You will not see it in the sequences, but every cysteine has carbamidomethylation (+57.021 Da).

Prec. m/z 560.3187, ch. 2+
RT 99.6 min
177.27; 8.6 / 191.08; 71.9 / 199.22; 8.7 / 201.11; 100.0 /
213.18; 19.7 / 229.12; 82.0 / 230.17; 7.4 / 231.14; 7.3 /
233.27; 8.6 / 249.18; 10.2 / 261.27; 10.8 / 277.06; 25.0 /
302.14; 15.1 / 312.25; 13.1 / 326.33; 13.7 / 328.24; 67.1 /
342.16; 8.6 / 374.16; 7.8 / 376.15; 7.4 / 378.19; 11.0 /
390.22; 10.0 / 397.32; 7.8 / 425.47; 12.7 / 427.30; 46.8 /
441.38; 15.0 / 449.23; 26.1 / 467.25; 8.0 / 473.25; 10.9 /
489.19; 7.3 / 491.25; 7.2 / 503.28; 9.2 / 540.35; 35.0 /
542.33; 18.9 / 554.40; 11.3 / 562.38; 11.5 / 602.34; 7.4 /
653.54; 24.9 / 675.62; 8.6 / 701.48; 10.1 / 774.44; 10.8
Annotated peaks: y2 = 191.08, y4 = 467.25, b2 = 229.12, b3 = 328.24, b4 = 427.30, b5 = 540.35, b6 = 653.54, y3-H2O = 302.14, y4-H2O = 449.23, y7-H2O = 774.44, a2 = 201.11
Best hit: DLVVLLFETA
Chance of being right: 0.99
Modified residues: none
Theoretical neutral mass: 1118.6223 Da
Error: +0.5 ppm
Cleavages seen: 6 of 9
Protein match: Heat shock protein HSP 90-beta (Hsp90ab1, P11499)
Organism: Mus musculus
Neutral mass: 1118.623 Da
Cleavage: one end was not made by the enzyme
Residues the ladder does not order: D1-L2, F7-E8, T9-A10

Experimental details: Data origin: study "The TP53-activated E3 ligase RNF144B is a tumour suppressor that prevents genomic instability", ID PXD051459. The sample was prepared from Mus musculus. The sample: material: oncogene-expressing (E1A, HRas G12V) mouse embryonic fibroblasts; genotype: control shRNA (Renilla); medium: DMEM with 10% FBS. The protease here was trypsin. Instrument used: Orbitrap Eclipse. Fragmentation used: HCD. Fragment tolerance: 0.5 m/z.